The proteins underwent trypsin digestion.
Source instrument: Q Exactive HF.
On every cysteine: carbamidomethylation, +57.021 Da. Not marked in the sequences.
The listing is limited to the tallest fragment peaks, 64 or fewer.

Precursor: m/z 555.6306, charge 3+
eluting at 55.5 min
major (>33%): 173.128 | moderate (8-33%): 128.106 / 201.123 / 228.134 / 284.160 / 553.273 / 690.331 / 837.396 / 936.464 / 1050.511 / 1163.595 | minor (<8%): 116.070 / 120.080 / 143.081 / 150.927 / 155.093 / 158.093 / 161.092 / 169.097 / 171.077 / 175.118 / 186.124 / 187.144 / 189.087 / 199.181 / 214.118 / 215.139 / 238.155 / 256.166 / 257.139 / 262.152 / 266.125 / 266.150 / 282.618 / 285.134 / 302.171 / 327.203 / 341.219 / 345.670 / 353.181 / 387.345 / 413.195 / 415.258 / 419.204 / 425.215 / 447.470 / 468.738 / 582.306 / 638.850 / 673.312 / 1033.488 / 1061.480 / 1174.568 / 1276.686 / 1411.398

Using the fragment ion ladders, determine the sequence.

For precursor m/z 555.6306 and charge 3+: neutral mass 1663.870 Da.

The y series is read from the C-terminus and starts from water plus a proton (19.018):
y1 175.118: +156.100 = R
y2 262.152: +87.034 = S
y3 425.215: +163.063 = Y
y4 553.273: +128.058 = Q
y5 690.331: +137.058 = H
y6 837.396: +147.065 = F
y7 936.464: +99.068 = V
y8 1050.511: +114.047 = N
y9 1163.595: +113.084 = L/I
y10 1276.686: +113.091 = L/I
What remains between the final y ion and the whole peptide (MH+)? 388.19 = a stretch that the mass alone does not identify

What the steps support is {388.19}LLNVFHQYSR; they leave the rest open. L = Leu or Ile.

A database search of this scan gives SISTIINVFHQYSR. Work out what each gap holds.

388.19 = SIST (calculated 388.196)
Its calculated mass is 1663.868 Da, and the precursor gives 1663.870.

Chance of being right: 0.95
Identified fragments: immonium F 120.08 | y1-NH3+ 158.09 | internal-ST-CO 161.09 | internal-ST-H2O 171.08 | a2+ 173.13 | y1+ 175.12 | internal-NV-CO 186.12 | internal-TI-CO 187.14 | internal-ST 189.09 | b2+ 201.12 | internal-NV 214.12 | internal-TI 215.14 | internal-IN 228.13 | internal-FH-CO 257.14 | y2+ 262.15 | internal-HQ 266.13 | internal-IST-H2O 284.16 | internal-FH 285.13 | internal-IST 302.17 | internal-INV 327.20 | internal-IIN 341.22 | y5++ 345.67 | internal-FHQ 413.20 | internal-ISTI 415.26 | y6++ 419.20 | y3+ 425.22 | y7++ 468.74 | y4+ 553.27 | y9++ 582.31 | y10++ 638.85 | y5-NH3+ 673.31 | y5+ 690.33 | y6+ 837.40 | y7+ 936.46 | y8-NH3+ 1033.49 | y8+ 1050.51 | y9+ 1163.60 | y10+ 1276.69